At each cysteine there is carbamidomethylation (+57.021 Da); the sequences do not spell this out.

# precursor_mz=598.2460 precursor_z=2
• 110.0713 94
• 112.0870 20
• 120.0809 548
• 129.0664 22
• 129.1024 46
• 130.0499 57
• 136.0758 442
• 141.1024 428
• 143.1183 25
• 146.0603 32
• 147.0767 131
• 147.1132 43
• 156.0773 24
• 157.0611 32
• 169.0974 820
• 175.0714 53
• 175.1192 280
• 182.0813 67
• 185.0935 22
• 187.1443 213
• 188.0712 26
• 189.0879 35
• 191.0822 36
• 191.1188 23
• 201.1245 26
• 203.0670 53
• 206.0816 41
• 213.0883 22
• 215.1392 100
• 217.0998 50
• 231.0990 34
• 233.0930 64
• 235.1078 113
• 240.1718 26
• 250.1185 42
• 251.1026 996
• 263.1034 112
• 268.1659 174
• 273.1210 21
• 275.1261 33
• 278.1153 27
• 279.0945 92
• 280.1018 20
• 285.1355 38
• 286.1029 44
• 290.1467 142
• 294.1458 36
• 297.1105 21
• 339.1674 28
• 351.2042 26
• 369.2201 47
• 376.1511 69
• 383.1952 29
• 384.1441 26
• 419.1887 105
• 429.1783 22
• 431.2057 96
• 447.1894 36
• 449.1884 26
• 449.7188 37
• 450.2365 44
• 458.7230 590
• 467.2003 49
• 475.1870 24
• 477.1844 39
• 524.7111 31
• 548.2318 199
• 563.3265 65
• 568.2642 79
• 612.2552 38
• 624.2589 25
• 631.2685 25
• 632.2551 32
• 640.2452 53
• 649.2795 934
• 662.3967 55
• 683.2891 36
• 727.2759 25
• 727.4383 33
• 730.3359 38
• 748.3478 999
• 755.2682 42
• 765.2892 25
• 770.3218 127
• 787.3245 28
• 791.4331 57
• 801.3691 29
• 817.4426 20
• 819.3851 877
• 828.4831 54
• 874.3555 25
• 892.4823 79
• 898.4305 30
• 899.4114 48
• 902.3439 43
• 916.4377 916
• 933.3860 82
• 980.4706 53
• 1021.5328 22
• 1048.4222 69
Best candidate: FDYSDHHFQ (firm)
Modifications: none | Molecular formula: C55H66N14O17 | Calculated monoisotopic mass: 1194.4730 Da | Mass error: +3.7 ppm | Cleavages seen: 8 of 8 | Measured neutral mass: 1194.477 Da | Residues whose order the peaks leave open: none
Fragment ions: 120.08 imm F, 136.08 imm Y, 147.08 y1, 770.32 y6, 235.11 a2, 263.10 b2, 431.21 y3, 110.07 imm H, 933.39 y7, 568.26 y4, 1048.42 y8, 130.05 y1-NH3, 467.20 y7++, 902.34 b7, 294.15 y2, 683.29 y5, 524.71 y8++, 874.36 a7, 765.29 b6, 129.07 y1-H2O

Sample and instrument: Sample organism: Danio rerio. Recorded for this sample: material: gut; genotype: wild type. Peptides were generated by digestion with trypsin. Data were collected with HCD fragmentation on Orbitrap Exploris 480.